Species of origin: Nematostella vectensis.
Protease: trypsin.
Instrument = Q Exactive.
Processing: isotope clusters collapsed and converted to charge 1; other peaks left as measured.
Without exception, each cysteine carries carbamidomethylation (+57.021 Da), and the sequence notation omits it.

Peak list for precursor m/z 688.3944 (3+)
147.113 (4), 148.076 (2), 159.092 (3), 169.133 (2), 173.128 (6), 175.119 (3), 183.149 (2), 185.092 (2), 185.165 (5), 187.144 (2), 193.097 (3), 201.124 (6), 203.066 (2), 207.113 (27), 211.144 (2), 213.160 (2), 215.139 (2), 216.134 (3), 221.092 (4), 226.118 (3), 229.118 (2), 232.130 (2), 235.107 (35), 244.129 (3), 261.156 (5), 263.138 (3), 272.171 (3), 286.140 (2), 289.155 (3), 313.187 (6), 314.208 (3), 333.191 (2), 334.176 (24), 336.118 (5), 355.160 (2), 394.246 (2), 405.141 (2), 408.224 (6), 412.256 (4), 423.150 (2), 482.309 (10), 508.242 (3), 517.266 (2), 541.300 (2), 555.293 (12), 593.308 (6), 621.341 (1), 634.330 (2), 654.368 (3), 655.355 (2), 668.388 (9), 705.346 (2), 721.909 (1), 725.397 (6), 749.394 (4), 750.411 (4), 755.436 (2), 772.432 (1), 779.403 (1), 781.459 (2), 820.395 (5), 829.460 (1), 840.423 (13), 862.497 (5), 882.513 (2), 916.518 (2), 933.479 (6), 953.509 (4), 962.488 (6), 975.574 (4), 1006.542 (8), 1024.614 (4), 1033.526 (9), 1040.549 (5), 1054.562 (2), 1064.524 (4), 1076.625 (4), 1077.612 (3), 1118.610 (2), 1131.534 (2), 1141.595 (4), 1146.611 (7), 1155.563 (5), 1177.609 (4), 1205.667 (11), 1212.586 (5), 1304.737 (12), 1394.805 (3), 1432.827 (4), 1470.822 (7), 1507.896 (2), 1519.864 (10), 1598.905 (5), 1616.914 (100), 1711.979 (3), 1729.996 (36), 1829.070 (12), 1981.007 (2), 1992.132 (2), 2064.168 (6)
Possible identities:
1. AYVLPSKVETLLRPYWK (99%)
Elemental formula: C100H155N23O24
Precursor mass error: -0.1 ppm
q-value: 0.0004
Species: Nematostella vectensis
Precursor neutral mass: 2062.161 Da
Residues the ladder does not order: L12-R13, P14-Y15
Peak annotations: 147.113: y1 | 159.092: W immonium | 183.149: int. LP-CO | 185.092: int. PS | 185.165: int. VL-CO | 187.144: int. TL-CO | 201.124: int. VE-CO | 207.113: a2 | 211.144: int. LP | 213.160: int. VL | 215.139: int. TL | 216.134: int. SK | 229.118: int. VE | 235.107: b2 | 263.138: int. YV | 313.187: int. PSK | 333.191: y2 | 334.176: b3 | 412.256: int. PSKV | 541.300: int. PSKVE | 593.308: y4 | 862.497: y6 | 975.574: y7 | 1076.625: y8 | 1205.667: y9 | 1304.737: y10 | 1432.827: y11 | 1519.864: y12 | 1598.905: y13-H2O | 1616.914: y13 | 1711.979: y14-H2O | 1729.996: y14 | 1829.070: y15 | 1992.132: y16